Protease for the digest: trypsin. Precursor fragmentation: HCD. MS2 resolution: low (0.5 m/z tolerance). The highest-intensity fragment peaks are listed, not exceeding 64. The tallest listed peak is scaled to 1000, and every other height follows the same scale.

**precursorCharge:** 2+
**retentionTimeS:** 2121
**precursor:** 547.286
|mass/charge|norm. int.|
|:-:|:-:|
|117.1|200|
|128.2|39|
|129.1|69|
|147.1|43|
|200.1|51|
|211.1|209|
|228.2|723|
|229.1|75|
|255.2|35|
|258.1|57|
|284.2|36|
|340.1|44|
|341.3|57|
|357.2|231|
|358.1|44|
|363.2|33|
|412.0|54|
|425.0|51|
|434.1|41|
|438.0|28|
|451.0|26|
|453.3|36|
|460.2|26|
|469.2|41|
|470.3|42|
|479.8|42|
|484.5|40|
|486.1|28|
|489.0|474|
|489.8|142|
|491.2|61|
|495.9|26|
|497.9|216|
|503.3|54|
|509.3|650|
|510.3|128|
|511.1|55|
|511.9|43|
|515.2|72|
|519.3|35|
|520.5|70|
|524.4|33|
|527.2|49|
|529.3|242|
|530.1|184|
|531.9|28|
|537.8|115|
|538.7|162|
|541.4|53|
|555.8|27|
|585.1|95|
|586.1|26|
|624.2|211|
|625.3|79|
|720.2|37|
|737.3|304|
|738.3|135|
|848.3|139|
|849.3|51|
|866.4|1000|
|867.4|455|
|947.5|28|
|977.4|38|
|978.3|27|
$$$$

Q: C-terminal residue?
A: Lysine (K)

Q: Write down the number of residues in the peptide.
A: Number of residues: 10.

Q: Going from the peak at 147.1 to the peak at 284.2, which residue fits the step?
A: Observed difference: 137.1. Matching residue: histidine (H). Residue mass: 137.1.

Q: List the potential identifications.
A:
* VQELDPAGHK	0.99

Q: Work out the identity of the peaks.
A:
- 147.1: y1
- 284.2: y2
- 341.3: y3
- 412.0: y4
- 509.3: y5
- 624.2: y6
- 737.3: y7
- 866.4: y8
- 497.9: y9^2
- 228.2: b2
- 357.2: b3
- 470.3: b4
- 585.1: b5
- 947.5: b9
- 129.1: y1-H2O
- 720.2: y7-NH3
- 848.3: y8-H2O
- 977.4: y9-NH3
- 489.0: y9-H2O^2
- 211.1: b2-NH3
- 340.1: b3-NH3
- 453.3: b4-NH3
- 200.1: a2
- 358.1: b3 M+1
- 510.3: y5 M+1
- 586.1: b5 M+1
- 625.3: y6 M+1
- 738.3: y7 M+1
- 867.4: y8 M+1
- 978.3: y9-NH3 M+1

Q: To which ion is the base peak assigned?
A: The annotation at m/z 866.4 is y8, which stands for the last 8 residues (ELDPAGHK), charge 1+.

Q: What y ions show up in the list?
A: y1, y2, y3, y4, y5, y6, y7, y8 and y9.

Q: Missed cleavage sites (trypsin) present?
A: None present.